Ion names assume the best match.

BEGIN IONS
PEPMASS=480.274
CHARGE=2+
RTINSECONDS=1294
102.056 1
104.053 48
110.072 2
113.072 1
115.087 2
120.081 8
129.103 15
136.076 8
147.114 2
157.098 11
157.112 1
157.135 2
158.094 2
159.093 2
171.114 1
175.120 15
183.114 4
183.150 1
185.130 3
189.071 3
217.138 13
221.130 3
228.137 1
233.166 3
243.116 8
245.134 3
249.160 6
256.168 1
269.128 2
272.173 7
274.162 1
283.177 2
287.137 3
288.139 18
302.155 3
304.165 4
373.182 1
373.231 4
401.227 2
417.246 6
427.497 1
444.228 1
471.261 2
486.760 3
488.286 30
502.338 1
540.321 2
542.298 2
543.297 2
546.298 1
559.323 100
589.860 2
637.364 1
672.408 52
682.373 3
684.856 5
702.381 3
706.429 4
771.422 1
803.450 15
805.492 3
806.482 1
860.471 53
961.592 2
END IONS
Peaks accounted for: 175.120 y1+ +R | 304.165 y2+ +E | 417.246 y3+ +I | 488.286 y4+ +A | 559.323 y5+ +A | 672.408 y6+ +I | 803.450 y7+ +M | 860.471 y8+ +G | 157.098 b2+ +VG | 288.139 b3+ +M | 401.227 b4+ +I | 543.297 b6+ +AA | 158.094 y1-NH3+ | 287.137 y2-NH3+ | 542.298 y5-NH3+ | 129.103 a2+ | 373.231 a4+ | 157.135 IA-CO internal | 185.130 IA internal | 189.071 GM internal | 217.138 MI-CO internal | 245.134 MI internal | 256.168 IAA internal | 302.155 GMI internal | 102.056 Imm-E | 104.053 Imm-M
Peptide call: VGMIAAIER
Probability correct: 0.99
PTMs: none
Molecular formula: C41H74N12O12S
Theoretical neutral mass: 958.5270 Da
Cleavages seen: 8 of 8
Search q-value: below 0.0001
Source protein: Galactose-6-phosphate isomerase/Ribose-5-phosphate isomerase (DEACI_0368, A0A8S0WVN3)
Location: 137-145

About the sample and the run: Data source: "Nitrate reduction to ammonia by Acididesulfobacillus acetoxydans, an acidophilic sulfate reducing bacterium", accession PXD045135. The sample was taken from Acididesulfobacillus acetoxydans. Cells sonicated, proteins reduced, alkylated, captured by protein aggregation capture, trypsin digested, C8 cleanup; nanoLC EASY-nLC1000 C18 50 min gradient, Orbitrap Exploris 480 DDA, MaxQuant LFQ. Digestion was done with trypsin. The mass spectrometer used was Orbitrap Exploris 480, with HCD as the fragmentation method.